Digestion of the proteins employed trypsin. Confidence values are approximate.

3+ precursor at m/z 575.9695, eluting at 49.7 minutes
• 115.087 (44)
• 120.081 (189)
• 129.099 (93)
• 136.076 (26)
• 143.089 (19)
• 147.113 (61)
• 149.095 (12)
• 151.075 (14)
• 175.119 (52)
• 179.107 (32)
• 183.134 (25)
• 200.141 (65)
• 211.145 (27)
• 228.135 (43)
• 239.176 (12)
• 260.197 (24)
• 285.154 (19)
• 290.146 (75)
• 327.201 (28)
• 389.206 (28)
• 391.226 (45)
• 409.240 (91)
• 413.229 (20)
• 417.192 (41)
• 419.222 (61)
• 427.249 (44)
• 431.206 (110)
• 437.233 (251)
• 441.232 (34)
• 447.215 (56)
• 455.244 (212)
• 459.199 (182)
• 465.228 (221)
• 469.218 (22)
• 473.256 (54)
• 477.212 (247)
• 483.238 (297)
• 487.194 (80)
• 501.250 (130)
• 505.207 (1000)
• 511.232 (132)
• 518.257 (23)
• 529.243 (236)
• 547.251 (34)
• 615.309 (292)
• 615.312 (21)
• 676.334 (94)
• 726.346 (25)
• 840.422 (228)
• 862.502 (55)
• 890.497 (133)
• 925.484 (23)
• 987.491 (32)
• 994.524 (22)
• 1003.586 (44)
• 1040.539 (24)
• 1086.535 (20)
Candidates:
  NLVQNGLFPQPLDDR - near certain, 99%
Calculated mass: 1724.8846 Da; Error: +1.2 ppm; Bonds covered: 8 of 14; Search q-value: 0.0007; Residues whose order the peaks leave open: N1-L2, Q4-L7, P9-Q10, L12-D13
Peak assignments: y(1) at 175.119; y(2) at 290.146; y(4) at 518.257; y(5) at 615.309; y(7) at 840.422; y(8) at 987.491; b(2) at 228.135; b(3) at 327.201; y(6)-NH3 at 726.346; a(2) at 200.141; imm(F) at 120.081